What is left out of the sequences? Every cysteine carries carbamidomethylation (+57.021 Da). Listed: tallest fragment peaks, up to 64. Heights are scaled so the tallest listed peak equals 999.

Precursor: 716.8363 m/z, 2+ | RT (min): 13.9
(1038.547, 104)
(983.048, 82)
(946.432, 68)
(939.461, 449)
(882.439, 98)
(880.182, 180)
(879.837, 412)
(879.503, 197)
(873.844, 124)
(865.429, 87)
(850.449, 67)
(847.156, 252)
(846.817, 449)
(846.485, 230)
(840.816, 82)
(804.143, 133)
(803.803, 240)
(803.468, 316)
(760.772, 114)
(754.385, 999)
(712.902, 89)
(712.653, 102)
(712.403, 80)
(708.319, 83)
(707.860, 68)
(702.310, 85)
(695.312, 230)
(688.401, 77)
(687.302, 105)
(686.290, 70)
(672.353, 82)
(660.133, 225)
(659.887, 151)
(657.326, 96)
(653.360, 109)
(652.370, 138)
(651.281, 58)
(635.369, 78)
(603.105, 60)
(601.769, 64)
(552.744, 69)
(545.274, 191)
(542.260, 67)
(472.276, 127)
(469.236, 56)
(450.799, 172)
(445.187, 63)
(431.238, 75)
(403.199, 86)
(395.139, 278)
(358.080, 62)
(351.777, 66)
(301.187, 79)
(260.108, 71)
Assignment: YACVGQPPEAANR (almost certain)
Formula: C60H93N19O20S; Theoretical neutral mass: 1431.6565 Da; Mass error: +1.1 ppm; Matched intensity: 29%; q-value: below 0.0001; Protein: DUF2378 family protein (MXAN_2387, Q1D9R6); Species: Myxococcus xanthus; Measured neutral mass: 1431.658 Da; Order not shown by the fragments: Y1-C3, P8-E9, A10-R13
Matched peaks: y7 = 754.385; y9 = 939.461; b3 = 395.139; y10 = 1038.547; y8 = 882.439; y6 = 657.326; y8-NH3 = 865.429; parent-NH3++ = 708.319; y4 = 431.238; y5-H2O = 542.260; int CVGQ = 445.187

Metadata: The sample was obtained from Myxococcus xanthus DK 1622. Sample conditions: strain: DK1622 background; material: cells. Protease: trypsin. Instrument: Orbitrap Exploris 480 (fragmentation by HCD).